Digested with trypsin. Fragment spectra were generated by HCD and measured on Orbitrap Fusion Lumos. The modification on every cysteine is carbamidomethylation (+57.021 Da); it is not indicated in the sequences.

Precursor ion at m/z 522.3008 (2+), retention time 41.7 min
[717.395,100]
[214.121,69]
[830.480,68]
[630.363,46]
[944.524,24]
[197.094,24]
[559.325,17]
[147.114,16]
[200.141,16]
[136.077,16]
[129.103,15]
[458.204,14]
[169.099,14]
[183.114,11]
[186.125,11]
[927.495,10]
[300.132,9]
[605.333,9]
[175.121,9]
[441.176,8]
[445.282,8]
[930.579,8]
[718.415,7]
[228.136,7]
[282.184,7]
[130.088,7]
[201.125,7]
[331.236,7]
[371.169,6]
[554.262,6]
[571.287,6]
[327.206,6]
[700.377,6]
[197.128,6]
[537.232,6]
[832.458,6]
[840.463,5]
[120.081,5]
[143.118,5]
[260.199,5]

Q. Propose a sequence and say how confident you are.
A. VNLSANNALK (confidence 0.99)

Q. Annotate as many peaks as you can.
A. 129.103 y1-H2O; 130.088 y1-NH3; 147.114 y1; 183.114 internal LS-H2O; 186.125 a2; 197.094 b2-NH3; 200.141 internal NL-CO; 201.125 internal LS; 214.121 b2; 228.136 internal NL; 260.199 y2; 300.132 internal ANN; 327.206 b3; 331.236 y3; 371.169 internal ANNA; 445.282 y4; 559.325 y5; 630.363 y6; 717.395 y7; 830.480 y8; 927.495 y9-NH3; 944.524 y9

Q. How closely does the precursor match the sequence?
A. The theoretical m/z is 522.2958, which gives an error of +9.5 ppm.

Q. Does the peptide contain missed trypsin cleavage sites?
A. Zero missed sites.

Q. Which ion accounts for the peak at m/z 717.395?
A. At m/z 717.395 the ion is y7, which denotes the last 7 residues (SANNALK), charge 1+.